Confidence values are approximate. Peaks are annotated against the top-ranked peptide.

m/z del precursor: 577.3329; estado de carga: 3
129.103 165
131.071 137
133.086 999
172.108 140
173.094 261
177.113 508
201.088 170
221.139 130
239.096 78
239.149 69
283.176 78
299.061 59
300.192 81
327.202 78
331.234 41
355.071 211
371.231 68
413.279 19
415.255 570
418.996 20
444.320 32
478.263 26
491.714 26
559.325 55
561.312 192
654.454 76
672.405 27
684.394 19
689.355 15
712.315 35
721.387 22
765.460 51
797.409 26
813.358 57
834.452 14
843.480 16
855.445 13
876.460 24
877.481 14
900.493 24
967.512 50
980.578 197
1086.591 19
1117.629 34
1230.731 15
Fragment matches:
331.234  y(3) +ALK
444.320  y(4) +L
654.454  y(6) +PI
980.578  y(9) +PND
1117.629  y(10) +H
559.325  y(10)++
1230.731  y(11) +I
672.405  y(12)++ +I
765.460  y(14)++ +SV
201.088  b(2) +AE
129.103  y(1)-H2O
173.094  a(2)
Match: AESVIIHPNDPILALK
Estimated confidence: 0.99
Modifications: none
Molecular formula: C79H132N20O23
Calculated monoisotopic mass: 1728.9774 Da
Precursor mass error: -0.3 ppm
Cleavages seen: 8 of 15
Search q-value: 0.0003
Protein's organism: Plasmodium falciparum
Measured neutral mass: 1728.977 Da
Residues the ladder does not order: A1-E2, S3-V4, P8-D10, P11-I12, A14-K16

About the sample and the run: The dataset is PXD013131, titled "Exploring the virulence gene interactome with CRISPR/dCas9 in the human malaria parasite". organism=Plasmodium falciparum 3D7. Recorded for this sample: strain: 3D7. The digesting enzyme was trypsin. The peptide ions were fragmented by HCD; the mass spectrometer was Q Exactive HF-X.